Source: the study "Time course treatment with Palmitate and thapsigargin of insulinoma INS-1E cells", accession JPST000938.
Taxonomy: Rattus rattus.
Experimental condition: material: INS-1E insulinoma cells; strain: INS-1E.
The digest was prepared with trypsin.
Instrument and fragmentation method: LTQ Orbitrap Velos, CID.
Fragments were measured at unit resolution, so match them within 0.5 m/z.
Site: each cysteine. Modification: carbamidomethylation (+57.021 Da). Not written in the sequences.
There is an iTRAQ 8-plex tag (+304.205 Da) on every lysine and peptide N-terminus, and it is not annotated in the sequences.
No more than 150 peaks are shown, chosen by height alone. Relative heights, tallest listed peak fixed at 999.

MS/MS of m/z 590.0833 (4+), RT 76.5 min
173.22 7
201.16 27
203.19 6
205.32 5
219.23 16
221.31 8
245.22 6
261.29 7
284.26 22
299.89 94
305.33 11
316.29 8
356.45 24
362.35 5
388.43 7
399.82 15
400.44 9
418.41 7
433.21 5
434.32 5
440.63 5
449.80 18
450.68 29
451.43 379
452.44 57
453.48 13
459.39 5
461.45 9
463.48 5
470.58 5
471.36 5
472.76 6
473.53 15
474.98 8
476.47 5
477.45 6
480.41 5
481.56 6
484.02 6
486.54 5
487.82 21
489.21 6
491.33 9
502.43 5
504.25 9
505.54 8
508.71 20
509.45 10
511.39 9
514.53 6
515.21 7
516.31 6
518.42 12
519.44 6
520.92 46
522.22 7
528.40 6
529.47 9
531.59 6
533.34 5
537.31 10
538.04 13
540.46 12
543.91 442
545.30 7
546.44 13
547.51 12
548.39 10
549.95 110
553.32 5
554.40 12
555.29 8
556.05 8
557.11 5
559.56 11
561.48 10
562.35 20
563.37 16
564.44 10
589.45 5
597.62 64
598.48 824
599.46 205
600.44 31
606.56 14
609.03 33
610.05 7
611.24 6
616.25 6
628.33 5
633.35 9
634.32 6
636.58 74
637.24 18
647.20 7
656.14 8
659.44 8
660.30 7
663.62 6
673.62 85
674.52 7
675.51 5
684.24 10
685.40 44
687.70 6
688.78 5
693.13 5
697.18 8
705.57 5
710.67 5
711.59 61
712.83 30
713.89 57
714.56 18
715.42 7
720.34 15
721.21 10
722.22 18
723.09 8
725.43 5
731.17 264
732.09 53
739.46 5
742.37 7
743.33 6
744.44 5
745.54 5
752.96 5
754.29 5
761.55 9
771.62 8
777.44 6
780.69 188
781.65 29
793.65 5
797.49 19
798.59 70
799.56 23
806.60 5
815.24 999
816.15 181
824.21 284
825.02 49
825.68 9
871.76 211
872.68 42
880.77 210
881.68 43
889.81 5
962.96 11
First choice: IERELAEAEDVSIFK
Estimated confidence: confident, 99%
Modifications: only the fixed ones
Elemental formula: C91[13C]14H173N25[15N]2O33
Explained intensity: 63%
Backbone bonds with an ion: 7 of 14
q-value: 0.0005
Peak labels:
y2^2: 299.89
y3^2: 356.45
y1: 451.43
y1+i: 452.44
y2: 598.48
y2+i: 599.46
b8^2: 609.03
b9^2: 673.62
y3: 711.59
b10^2: 731.17
b11^2: 780.69
y4: 798.59
y4+i: 799.56
b12-H2O^2: 815.24
b12^2: 824.21
b13-H2O^2: 871.76
b13^2: 880.77